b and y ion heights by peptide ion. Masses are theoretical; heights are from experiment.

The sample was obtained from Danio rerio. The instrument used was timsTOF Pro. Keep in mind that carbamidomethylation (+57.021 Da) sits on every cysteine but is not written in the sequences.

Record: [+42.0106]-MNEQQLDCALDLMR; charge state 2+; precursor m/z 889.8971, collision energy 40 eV
288.101 56 b2
417.144 50 b3
419.243 31 y3
534.270 100 y4
545.202 11 b4
647.354 46 y5
673.261 54 b5
718.392 74 y6
786.345 55 b6
878.422 88 y7
901.372 11 b7
993.449 60 y8
1106.533 39 y9
1234.592 43 y10

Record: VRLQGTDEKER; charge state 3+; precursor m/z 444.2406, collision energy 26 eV
256.177 30 b2
281.153 49 y4^2
304.162 19 y2
338.667 59 y5^2
369.261 53 b3
432.257 100 y3
497.319 41 b4
554.341 43 b5
561.299 54 y4
616.323 33 y10^2
655.389 26 b6
676.326 40 y5
770.416 22 b7
777.374 18 y6
834.395 39 y7
899.458 9 b8

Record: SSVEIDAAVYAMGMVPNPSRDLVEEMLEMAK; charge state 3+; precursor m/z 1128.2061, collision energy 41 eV
274.140 46 b3
349.190 43 y3
403.182 100 b4
478.233 33 y4
516.266 18 b5
591.317 8 y5
631.293 18 b6
702.330 41 b7
722.358 15 y6
773.368 45 b8
824.408 10 y14^2
851.400 14 y7
872.436 74 b9
929.956 14 y16^2
979.490 40 y17^2
980.443 18 y8
1035.499 19 b10
1045.010 34 y18^2
1073.521 39 y19^2
1079.511 17 y9
1106.536 24 b11
1139.041 10 y20^2
1174.559 20 y21^2
1237.577 17 b12
1256.091 42 y22^2
1294.598 18 b13
1305.625 22 y23^2
1307.622 25 y11
1341.144 35 y24^2
1376.662 33 y25^2
1425.639 7 b14
1434.176 24 y26^2

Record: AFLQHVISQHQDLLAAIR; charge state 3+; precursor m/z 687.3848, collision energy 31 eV
219.113 13 b2
288.203 53 y2
332.197 48 b3
359.240 45 y3
430.277 73 y4
450.269 64 y8^2
460.255 29 b4
518.799 59 y9^2
543.361 49 y5
581.312 41 b10^2
597.314 37 b5
626.344 57 y11^2
645.341 58 b11^2
656.445 36 y6
682.886 47 y12^2
696.383 60 b6
702.855 35 b12^2
732.420 73 y13^2
759.397 49 b13^2
771.472 26 y7
800.950 79 y14^2
809.467 11 b7
851.457 25 b15^2
864.979 41 y15^2
886.976 100 b16^2
896.499 25 b8
899.531 26 y8
921.521 70 y16^2
1036.590 55 y9

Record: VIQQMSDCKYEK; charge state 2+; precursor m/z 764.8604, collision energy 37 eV
276.155 14 y2
341.218 100 b3
439.219 21 y3
469.277 59 b4
567.314 44 y4
600.317 33 b5
687.349 47 b6
727.344 29 y5
842.371 24 y6
929.403 41 y7
1060.444 11 y8
1188.502 23 y9
1316.561 10 y10
1382.608 10 b11

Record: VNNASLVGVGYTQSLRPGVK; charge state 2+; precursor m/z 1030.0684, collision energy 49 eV
328.162 76 b3
399.199 81 b4
400.255 100 y4
486.231 79 b5
556.357 84 y5
599.315 57 b6
698.383 50 b7
755.405 81 b8
756.473 22 y7
854.473 43 b9
884.531 50 y8
911.495 38 b10
985.579 19 y9
1148.642 19 y10
1205.664 41 y11
1361.754 60 y13
1573.906 66 y15

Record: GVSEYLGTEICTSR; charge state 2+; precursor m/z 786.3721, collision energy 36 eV
244.129 46 b3
262.151 56 y2
373.172 43 b4
523.229 38 y4
536.235 38 b5
636.313 64 y5
649.319 100 b6
706.341 46 b7
765.356 31 y6
807.388 95 b8
866.404 26 y7
923.425 69 y8
936.431 61 b9
1036.509 74 y9
1199.573 19 y10
1209.546 12 b11
1310.593 46 b12
1328.615 29 y11
1415.647 34 y12

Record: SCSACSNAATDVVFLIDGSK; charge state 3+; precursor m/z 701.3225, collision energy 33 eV
234.145 18 y2
291.166 67 y3
335.102 64 b3
406.139 33 b4
406.193 100 y4
519.277 50 y5
566.170 28 b5
632.361 64 y6
767.245 13 b7
779.430 36 y7
838.282 74 b8
878.498 67 y8

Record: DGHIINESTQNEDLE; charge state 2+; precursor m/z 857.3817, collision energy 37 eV
261.145 68 y2
310.115 53 b3
376.171 9 y3
423.199 49 b4
505.214 45 y4
536.283 100 b5
619.257 37 y5
650.326 55 b6
747.316 21 y6
779.368 63 b7
848.363 39 y7
866.400 48 b8
935.395 30 y8
967.448 41 b9
1064.438 41 y9
1095.506 19 b10
1178.481 44 y10
1209.549 9 b11
1338.592 8 b12
1453.619 29 b13